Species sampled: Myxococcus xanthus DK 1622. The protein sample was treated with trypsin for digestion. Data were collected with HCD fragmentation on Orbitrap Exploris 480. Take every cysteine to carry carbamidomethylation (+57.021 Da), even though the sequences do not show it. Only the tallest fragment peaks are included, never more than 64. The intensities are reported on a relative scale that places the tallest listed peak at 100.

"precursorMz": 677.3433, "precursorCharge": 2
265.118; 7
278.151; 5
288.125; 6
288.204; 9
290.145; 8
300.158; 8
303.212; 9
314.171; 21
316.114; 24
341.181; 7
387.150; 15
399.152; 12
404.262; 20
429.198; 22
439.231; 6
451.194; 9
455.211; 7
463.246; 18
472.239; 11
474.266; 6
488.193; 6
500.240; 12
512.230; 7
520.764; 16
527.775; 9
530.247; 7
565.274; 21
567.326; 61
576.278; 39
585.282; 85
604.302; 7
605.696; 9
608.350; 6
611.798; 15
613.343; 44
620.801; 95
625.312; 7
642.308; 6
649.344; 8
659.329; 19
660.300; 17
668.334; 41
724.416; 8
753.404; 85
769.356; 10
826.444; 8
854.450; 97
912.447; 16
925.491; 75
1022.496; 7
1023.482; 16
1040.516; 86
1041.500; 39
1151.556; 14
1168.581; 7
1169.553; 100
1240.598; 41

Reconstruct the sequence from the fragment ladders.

Precursor record: m/z 677.3433 | charge 2+ | neutral mass 1352.672 Da.

y series, C-terminal end first, starting from the mass of water plus a proton (19.018):
y2 303.212: +284.194 = possibly K + R
y3 404.262: +101.050 = T
y4 567.326: +163.064 = Y
y5 753.404: +186.078 = W
y6 854.450: +101.046 = T
y7 925.491: +71.041 = A
y8 1040.516: +115.025 = D
y9 1169.553: +129.037 = E
y10 1240.598: +71.045 = A
From the final y ion to the full peptide (MH+): 113.08 = L/I

Reading from the N-terminal end, the b series starts at a proton (1.007):
b ion 314.171: +313.164 = a gap, not read here
b ion 429.198: +115.027 = D
b ion 500.240: +71.042 = A

Together the steps give LAEDATWYT[284.194 Da], with each open stretch written as its mass. L stands for leucine or isoleucine, which have the same mass.

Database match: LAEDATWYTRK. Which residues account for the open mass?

- RK: calculated 284.196, observed 284.194
The peptide's calculated mass is 1352.672 Da.

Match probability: 99%
Marked peaks:
265.12: internal YT
303.21: y2
314.17: b3
316.11: internal AED
387.15: internal AEDA
404.26: y3
429.20: b4
463.25: y7++
472.24: a5
500.24: b5
520.76: y8++
567.33: y4
576.28: y9-H2O++
585.28: y9++
611.80: y10-H2O++
620.80: y10++
668.33: precursor-H2O++
753.40: y5
769.36: b7-H2O
854.45: y6
925.49: y7
1022.50: y8-H2O
1023.48: y8-NH3
1040.52: y8
1151.56: y9-H2O
1169.55: y9
1240.60: y10